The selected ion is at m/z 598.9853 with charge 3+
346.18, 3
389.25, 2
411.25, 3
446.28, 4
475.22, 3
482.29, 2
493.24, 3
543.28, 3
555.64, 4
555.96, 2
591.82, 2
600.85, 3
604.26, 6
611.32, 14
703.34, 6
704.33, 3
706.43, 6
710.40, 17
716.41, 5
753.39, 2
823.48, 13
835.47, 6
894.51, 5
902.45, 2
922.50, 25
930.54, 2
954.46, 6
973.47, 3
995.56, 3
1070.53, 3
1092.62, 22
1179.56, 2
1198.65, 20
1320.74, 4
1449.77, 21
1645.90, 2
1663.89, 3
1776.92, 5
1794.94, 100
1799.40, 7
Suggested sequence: MK[hydroxyisobutyryl]EEVPTALVEAHVR [strong, 85%]
Theoretical neutral mass: 1793.9346 Da
Mass error: -0.3 ppm
Intensity explained: 68%
Bonds covered: 12 of 14
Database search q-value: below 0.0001
From protein: SWI/SNF complex subunit SMARCC2 (Smarcc2, Q6PDG5)
Protein's organism: Mus musculus
Peak labels:
b2: 346.18
y3: 411.25
b3: 475.22
y4: 482.29
b9++: 543.28
b4: 604.26
y5: 611.32
b5: 703.34
y6: 710.40
y7: 823.48
y8: 894.51
b8-H2O: 954.46
y9: 995.56
y10: 1092.62
y12: 1320.74
y13: 1449.77
y14-H2O: 1645.90
y14: 1663.89
prec: 1794.94

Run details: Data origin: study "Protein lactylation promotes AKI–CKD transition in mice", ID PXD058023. Taxon: Mus musculus. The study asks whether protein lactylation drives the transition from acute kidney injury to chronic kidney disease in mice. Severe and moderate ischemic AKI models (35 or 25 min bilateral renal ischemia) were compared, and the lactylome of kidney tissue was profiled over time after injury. Recorded for this sample: material: kidney. enzyme=trypsin. MS/MS acquired on timsTOF Pro. Fragment peaks have been charge-reduced to 1+ wherever their charge could be determined.